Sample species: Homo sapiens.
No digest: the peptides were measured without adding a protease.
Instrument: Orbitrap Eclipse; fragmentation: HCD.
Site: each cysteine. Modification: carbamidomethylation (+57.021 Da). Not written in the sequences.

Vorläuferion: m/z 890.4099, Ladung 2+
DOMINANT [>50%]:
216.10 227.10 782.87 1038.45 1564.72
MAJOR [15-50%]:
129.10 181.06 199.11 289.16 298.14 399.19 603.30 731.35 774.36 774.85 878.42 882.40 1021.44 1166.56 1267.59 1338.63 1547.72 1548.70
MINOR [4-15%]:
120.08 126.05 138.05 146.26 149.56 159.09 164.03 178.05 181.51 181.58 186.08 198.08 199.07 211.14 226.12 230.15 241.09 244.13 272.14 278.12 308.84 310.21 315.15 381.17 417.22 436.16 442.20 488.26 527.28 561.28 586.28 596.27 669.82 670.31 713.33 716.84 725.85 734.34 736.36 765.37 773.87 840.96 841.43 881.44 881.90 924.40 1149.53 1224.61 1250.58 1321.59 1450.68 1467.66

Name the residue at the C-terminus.
Asparagine, symbol N.

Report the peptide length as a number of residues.
Residue count: 14.

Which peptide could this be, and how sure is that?
SQPEATKCFQWQRN
Confidence in the match: very strong
Not ruled out: n/a

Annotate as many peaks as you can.
120.08 → Imm-F
159.09 → Imm-W
198.08 → b2-H2O
199.07 → b2-NH3
199.11 → internal-PE-CO
216.10 → b2
226.12 → internal-QP
227.10 → internal-PE
272.14 → y2-NH3
289.16 → y2
298.14 → internal-PEA
315.15 → internal-QW
417.22 → y3
436.16 → internal-CFQ
442.20 → b4
527.28 → internal-PEATK
586.28 → y4-NH3
596.27 → b6-H2O
603.30 → y4
669.82 → y10^2+
731.35 → y5
734.34 → y11^2+
773.87 → y12-H2O^2+
774.36 → y12-NH3^2+
782.87 → y12^2+
878.42 → y6
881.90 → precursor-NH3^2+
882.40 → precursor-NH3^2+ isotope
1021.44 → y7-NH3
1038.45 → y7
1149.53 → y8-NH3
1166.56 → y8
1250.58 → y9-NH3
1267.59 → y9
1321.59 → y10-NH3
1338.63 → y10
1467.66 → y11
1547.72 → y12-NH3
1564.72 → y12

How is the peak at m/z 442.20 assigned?
The signal at m/z 442.20 corresponds to b4, namely the first 4 residues (SQPE), charge 1+.